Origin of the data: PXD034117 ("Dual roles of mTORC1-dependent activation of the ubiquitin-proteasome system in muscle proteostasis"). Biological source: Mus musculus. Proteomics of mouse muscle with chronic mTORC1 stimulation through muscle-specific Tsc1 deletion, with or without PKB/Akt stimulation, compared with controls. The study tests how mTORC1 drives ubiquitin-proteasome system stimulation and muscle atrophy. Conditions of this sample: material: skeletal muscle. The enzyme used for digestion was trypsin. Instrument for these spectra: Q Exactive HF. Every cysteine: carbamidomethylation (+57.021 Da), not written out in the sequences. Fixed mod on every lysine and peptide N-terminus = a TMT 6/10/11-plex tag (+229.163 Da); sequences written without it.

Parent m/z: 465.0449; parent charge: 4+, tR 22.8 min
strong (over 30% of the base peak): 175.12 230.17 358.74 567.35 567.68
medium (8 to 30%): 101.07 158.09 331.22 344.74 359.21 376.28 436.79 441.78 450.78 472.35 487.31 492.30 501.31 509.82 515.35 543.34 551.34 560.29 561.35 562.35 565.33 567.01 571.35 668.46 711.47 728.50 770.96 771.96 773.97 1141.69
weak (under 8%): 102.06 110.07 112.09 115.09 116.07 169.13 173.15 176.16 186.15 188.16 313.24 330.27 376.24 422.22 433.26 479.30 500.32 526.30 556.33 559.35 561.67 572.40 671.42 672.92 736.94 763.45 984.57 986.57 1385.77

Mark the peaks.
175.12,y(1) +R
728.50,y(4) +PVK
1141.69,y(8)
571.35,y(8) 2+
500.32,y(9) 3+ +K
359.21,b(1) +E
358.74,b(2) 2+ +K
450.78,b(4) 2+ +PS
501.31,b(5) 2+ +T
565.33,b(6) 2+ +Q
158.09,y(1)-NH3
515.35,y(2)-NH3
711.47,y(4)-NH3
562.35,y(8)-H2O 2+
441.78,b(4)-H2O 2+
492.30,b(5)-H2O 2+
556.33,b(6)-H2O 2+
331.22,a(1)
101.07,imm(Q)
102.06,imm(E)
112.09,imm(R-NH3)
230.17,whole tag

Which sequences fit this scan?
EKPSTQPVKR (prob. 99%)

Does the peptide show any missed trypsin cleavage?
Yes, 1: after K9.

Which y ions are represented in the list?
y1, y4, y8 and y9.

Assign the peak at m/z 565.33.
The identity of the m/z 565.33 peak is b(6) 2+: the first 6 residues (EKPSTQ), charge 2+.

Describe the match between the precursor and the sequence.
Calculated m/z 465.0436 implies an error of +2.8 ppm.